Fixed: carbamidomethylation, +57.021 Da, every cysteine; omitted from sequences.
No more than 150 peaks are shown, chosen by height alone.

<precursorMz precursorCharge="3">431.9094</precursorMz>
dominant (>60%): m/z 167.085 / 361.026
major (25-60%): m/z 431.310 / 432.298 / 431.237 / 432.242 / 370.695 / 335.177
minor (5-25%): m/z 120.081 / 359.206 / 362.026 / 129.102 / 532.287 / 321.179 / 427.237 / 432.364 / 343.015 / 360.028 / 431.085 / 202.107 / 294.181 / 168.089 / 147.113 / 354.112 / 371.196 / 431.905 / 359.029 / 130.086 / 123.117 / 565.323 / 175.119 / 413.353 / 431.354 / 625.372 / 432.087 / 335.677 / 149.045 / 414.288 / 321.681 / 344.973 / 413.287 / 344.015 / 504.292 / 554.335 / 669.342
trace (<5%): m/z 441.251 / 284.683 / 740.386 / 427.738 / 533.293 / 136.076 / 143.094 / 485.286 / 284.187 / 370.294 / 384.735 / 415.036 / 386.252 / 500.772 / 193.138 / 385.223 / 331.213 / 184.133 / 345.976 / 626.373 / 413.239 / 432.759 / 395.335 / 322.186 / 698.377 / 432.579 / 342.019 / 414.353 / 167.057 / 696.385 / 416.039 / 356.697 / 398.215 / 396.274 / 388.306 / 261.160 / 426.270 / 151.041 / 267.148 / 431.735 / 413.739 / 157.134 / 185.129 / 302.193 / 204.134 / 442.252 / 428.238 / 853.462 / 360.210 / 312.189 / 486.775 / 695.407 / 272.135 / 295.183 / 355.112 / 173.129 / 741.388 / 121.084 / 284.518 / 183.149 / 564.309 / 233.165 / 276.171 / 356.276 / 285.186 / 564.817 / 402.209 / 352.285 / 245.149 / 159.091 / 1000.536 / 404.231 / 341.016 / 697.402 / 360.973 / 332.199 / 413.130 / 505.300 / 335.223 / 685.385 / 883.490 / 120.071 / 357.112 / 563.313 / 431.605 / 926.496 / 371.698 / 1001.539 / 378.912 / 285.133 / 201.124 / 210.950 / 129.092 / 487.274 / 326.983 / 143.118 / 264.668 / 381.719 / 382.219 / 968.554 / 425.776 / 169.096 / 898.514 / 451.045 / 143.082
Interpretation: DRLFHALFFK
Match confidence: confident
Competing matches: -
Elemental formula: C64H92N16O13; Calculated monoisotopic mass: 1292.7030 Da; Error: +2.6 ppm; Share of listed intensity explained: 27%; Backbone bonds with an ion: 8 of 9; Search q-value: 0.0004; Source protein: Membralin (TMEM259, Q4ZIN3); Residues: 42-51; Neutral mass: 1292.706 Da; Order taken from the database: D1-R2
Marked peaks: [(147.11, "y1 +K"), (294.18, "y2 +F"), (441.25, "y3 +F"), (554.34, "y4 +L"), (625.37, "y5 +A"), (381.72, "y6 2+ +H"), (272.14, "b2 +DR"), (385.22, "b3 +L"), (532.29, "b4 +F"), (669.34, "b5 +H"), (335.18, "b5 2+"), (740.39, "b6 +A"), (370.70, "b6 2+"), (853.46, "b7 +L"), (427.24, "b7 2+"), (1000.54, "b8 +F"), (500.77, "b8 2+"), (129.10, "y1-H2O"), (130.09, "y1-NH3"), (276.17, "y2-H2O"), (504.29, "a4"), (431.91, "parent 3+"), (322.19, "internal HAL"), (332.20, "internal ALF"), (398.22, "internal LFH"), (120.08, "immonium F"), (121.08, "immonium F isotope"), (295.18, "y2 isotope"), (335.68, "b5 2+ isotope"), (371.20, "b6 2+ isotope"), (371.70, "b6 2+ 2nd isotope"), (382.22, "y6 2+ isotope"), (427.74, "b7 2+ isotope"), (428.24, "b7 2+ 2nd isotope"), (442.25, "y3 isotope"), (505.30, "a4 isotope"), (533.29, "b4 isotope"), (626.37, "y5 isotope"), (741.39, "b6 isotope"), (1001.54, "b8 isotope")]

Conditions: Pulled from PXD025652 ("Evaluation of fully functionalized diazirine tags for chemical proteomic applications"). The sample originates from Homo sapiens. Protein cleavage by trypsin. Mass spectrometer Orbitrap Fusion Lumos, fragmentation HCD.